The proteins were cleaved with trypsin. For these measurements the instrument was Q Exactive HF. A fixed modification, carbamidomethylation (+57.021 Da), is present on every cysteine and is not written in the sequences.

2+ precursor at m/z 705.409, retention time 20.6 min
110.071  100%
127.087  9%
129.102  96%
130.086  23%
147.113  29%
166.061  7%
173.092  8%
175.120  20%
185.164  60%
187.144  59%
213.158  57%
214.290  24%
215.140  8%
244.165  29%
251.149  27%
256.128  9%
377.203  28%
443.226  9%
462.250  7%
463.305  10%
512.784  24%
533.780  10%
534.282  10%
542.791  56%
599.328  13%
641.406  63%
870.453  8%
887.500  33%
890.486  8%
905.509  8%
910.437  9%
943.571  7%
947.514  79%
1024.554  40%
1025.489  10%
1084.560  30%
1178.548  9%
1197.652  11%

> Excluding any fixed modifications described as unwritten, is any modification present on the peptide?
Modifications to report: none.

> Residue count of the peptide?
It has 13 residues.

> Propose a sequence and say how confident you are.
VILHGNTGLKTEK
Posterior probability: 99%
Other candidates: none found

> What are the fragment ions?
147.113 y1, 377.203 y3, 890.486 y8, 947.514 y9, 1084.560 y10, 542.791 y10²⁺, 1197.652 y11, 599.328 y11²⁺, 213.158 b2, 463.305 b4, 905.509 b9, 129.102 y1-H2O, 130.086 y1-NH3, 533.780 y10-H2O²⁺, 534.282 y10-NH3²⁺, 887.500 b9-H2O, 185.164 a2, 251.149 internal LH, 110.071 H immonium

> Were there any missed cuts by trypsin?
Number missed: 1, directly after K10.

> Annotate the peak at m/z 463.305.
The peak at m/z 463.305 is the ion b4, which here means the first 4 residues (VILH), charge 1+.

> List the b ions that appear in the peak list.
b2, b4 and b9.